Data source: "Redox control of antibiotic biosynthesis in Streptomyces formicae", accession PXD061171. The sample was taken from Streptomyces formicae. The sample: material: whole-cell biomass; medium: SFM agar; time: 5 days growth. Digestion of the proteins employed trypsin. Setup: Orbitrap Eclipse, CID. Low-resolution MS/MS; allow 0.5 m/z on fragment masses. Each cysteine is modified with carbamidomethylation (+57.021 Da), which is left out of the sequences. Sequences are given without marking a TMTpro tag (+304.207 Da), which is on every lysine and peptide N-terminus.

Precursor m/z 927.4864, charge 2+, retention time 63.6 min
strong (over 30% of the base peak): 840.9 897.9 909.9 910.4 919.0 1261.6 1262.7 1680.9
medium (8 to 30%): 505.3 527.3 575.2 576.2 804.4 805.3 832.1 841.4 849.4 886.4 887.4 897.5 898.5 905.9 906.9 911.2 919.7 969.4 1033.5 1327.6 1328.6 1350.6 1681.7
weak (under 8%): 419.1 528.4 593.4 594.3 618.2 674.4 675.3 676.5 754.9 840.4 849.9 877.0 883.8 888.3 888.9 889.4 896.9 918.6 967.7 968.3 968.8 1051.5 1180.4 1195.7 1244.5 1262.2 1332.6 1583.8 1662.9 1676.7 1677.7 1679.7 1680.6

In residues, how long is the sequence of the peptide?
Residues: 13.

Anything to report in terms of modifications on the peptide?
No modification to report.

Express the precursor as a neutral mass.
1852.958 Da, the result of (m/z minus 1.00728) times 2.

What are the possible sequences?
1. AELGEQTLDRFDR: firm

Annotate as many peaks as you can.
y3-H2O = 419.1 | b2 = 505.3 | y4-H2O = 575.2 | y4 = 593.4 | b3 = 618.2 | b5 = 804.4 | b12 2+ = 840.9 | precursor-H2O 2+ = 918.6 | b7 = 1033.5 | b9-NH3 = 1244.5 | b9 = 1261.6 | y11-NH3 = 1332.6 | b12-NH3 = 1662.9 | b12 = 1679.7 | b12 iso1 = 1680.6

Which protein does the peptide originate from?
Desferrioxamine E biosynthesis protein DesD, Siderophore synthetase superfamily, group C, Siderophore synthetase component, ligase (KY5_2924, A0A291Q8I5), residues 207 to 219.

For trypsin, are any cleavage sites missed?
Missed cleavage count: 1; located after R10.

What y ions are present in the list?
y4.